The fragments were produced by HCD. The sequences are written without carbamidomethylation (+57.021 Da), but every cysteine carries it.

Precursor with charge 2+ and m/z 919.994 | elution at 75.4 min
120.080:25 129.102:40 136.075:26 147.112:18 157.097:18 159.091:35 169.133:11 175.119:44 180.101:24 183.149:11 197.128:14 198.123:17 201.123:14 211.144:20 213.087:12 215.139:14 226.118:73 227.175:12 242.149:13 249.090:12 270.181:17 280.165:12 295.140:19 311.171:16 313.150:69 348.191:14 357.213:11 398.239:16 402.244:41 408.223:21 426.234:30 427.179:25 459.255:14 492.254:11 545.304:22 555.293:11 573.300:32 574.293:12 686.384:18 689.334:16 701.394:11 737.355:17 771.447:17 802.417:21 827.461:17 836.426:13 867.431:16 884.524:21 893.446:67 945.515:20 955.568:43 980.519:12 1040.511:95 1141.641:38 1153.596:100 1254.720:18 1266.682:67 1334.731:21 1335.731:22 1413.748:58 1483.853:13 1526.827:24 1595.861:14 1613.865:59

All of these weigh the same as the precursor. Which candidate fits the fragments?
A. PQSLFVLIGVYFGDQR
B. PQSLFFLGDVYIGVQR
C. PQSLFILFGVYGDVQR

PQSLFILFGVYGDVQR, candidate C.

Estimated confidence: 0.99
Peak identities:
120.080	Imm-F
129.102	int. GV-CO
136.075	Imm-Y
157.097	int. GV
175.119	y1
198.123	a2
201.123	int. SL
226.118	b2
227.175	int. IL
295.140	b3-H2O
313.150	b3
348.191	int. SLF
398.239	a4
402.244	y3
408.223	b4-H2O
426.234	b4
545.304	a5
555.293	b5-H2O
573.300	b5
574.293	y5
686.384	b6
737.355	y6
836.426	y7
893.446	y8
1040.511	y9
1153.596	y10
1266.682	y11
1413.748	y12
1526.827	y13
1595.861	y14-H2O
1613.865	y14